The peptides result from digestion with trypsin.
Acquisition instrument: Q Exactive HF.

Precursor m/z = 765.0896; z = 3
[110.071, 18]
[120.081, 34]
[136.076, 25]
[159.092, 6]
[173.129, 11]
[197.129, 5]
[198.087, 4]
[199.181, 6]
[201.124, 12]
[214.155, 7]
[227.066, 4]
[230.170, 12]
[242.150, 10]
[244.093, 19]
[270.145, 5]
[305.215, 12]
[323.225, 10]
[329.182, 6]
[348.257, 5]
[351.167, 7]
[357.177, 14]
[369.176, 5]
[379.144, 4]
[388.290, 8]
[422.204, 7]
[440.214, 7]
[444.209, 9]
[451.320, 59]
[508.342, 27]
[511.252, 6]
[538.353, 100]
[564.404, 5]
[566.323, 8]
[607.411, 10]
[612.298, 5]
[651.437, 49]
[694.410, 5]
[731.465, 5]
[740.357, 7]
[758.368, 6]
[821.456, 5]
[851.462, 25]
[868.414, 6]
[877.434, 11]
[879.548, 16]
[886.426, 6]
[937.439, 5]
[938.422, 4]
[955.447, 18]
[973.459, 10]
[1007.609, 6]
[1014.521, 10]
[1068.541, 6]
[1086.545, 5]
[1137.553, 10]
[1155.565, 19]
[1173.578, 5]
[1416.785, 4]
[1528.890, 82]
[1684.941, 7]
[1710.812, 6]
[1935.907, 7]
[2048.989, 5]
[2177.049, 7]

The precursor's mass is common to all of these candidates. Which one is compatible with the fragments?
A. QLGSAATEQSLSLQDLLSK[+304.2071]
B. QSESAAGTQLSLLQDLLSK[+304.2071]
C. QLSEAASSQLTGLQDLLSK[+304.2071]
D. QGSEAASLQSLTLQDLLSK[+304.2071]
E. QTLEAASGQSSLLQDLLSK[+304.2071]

Choice A, QLGSAATEQSLSLQDLLSK[+304.2071]. Tally of matched b and y ions: 11 for A, 7 for B, 8 for C, 6 for D and 9 for E.

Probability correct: 99%
Assigned peaks: 451.320: y1, 538.353: y2, 651.437: y3, 879.548: y5, 1007.609: y6, 242.150: b2, 758.368: b8, 886.426: b9, 973.459: b10, 1086.545: b11, 1173.578: b12, 369.176: b4-NH3, 440.214: b5-NH3, 511.252: b6-NH3, 612.298: b7-NH3, 740.357: b8-H2O, 868.414: b9-H2O, 955.447: b10-H2O, 1068.541: b11-H2O, 1155.565: b12-H2O, 214.155: a2, 173.129: internal SL-CO, 201.124: internal SL, 244.093: internal QD, 329.182: internal QSL, 357.177: internal LQD, 444.209: internal SLQD, 305.215: intact tag